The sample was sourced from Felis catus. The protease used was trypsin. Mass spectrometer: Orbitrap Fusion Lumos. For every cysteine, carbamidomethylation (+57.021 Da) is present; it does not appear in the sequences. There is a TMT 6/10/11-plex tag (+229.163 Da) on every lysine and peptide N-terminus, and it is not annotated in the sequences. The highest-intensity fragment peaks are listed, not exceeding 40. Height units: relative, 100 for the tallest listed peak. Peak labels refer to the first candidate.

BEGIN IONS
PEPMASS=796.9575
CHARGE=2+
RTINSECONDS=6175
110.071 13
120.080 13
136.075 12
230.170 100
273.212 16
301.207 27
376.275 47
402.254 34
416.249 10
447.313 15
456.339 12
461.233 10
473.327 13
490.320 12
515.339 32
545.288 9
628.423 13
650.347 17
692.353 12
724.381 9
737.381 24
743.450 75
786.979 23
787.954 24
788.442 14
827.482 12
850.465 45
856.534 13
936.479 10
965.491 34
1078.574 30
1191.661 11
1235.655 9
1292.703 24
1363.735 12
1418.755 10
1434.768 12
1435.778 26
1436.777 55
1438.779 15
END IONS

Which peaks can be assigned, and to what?
* 230.170 = cleaved tag
* 273.212 = a1
* 301.207 = b1
* 376.275 = y1
* 402.254 = b2
* 490.320 = y2
* 515.339 = b3
* 628.423 = b4
* 650.347 = y3
* 737.381 = y4
* 743.450 = b5
* 787.954 = parent-H2O 2+
* 788.442 = parent-NH3 2+
* 850.465 = y5
* 856.534 = b6
* 965.491 = y6
* 1078.574 = y7
* 1191.661 = y8
* 1292.703 = y9

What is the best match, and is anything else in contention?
{"ATILDLSCNK": 0.99}

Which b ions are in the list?
b1, b2, b3, b4, b5 and b6.

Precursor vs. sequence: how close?
The deviation from the calculated m/z of 796.9577 is -0.3 ppm.

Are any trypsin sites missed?
It has none.

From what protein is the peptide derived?
Leucine rich repeat containing 59 (LRRC59, A0ABI8ADK7), residues 41 to 50.